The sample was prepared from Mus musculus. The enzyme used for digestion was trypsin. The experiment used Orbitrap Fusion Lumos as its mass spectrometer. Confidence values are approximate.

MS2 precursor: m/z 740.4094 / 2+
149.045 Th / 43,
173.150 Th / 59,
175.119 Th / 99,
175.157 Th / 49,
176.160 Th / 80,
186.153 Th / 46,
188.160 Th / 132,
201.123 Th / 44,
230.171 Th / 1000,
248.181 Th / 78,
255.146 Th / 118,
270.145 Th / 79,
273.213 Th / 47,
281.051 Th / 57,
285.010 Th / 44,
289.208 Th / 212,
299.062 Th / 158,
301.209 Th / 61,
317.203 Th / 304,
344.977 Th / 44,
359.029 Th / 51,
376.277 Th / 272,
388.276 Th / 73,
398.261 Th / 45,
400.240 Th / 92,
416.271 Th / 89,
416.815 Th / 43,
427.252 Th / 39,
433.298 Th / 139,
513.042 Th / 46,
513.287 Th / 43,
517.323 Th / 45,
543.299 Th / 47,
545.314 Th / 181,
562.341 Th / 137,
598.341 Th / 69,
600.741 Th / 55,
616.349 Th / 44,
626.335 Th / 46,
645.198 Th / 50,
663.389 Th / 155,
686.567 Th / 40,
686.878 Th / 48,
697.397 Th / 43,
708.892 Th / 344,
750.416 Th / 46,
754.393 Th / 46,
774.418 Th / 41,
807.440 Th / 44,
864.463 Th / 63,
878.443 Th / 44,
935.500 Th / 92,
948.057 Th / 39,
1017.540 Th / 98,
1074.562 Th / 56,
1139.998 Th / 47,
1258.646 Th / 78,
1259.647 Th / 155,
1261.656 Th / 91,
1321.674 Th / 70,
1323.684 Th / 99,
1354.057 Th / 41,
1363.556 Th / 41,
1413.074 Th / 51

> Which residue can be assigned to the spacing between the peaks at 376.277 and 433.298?
The separation is 57.021, consistent with glycine (G) at residue mass 57.021.

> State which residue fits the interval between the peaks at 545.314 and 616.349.
The peaks are 71.035 apart, matching alanine (A) with residue mass 71.037.

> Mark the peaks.
376.277 y1 +K(+229.16) | 433.298 y2 +G | 562.341 y3 +E | 663.389 y4 +T | 750.416 y5 +S | 807.440 y6 +G | 864.463 y7 +G | 935.500 y8 +A | 317.203 b1 +(+229.16)-S | 416.271 b2 +V | 545.314 b3 +E | 616.349 b4 +A | 398.261 b2-H2O | 598.341 b4-H2O | 289.208 a1 | 388.276 a2 | 517.323 a3 | 230.171 intact tag

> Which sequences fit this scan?
(+229.16)-SVEAGGSTEGK(+229.16) (confidence 0.99)

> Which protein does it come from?
Solute carrier family 23 member 2 (Slc23a2, Q9EPR4), residues 12 to 22.

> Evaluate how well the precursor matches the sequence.
Theoretical m/z 740.4064; mass error +4.1 ppm.

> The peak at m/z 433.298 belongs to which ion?
m/z: 433.298 | Ion: y2 | Description: the last 2 residues (GK), charge 1+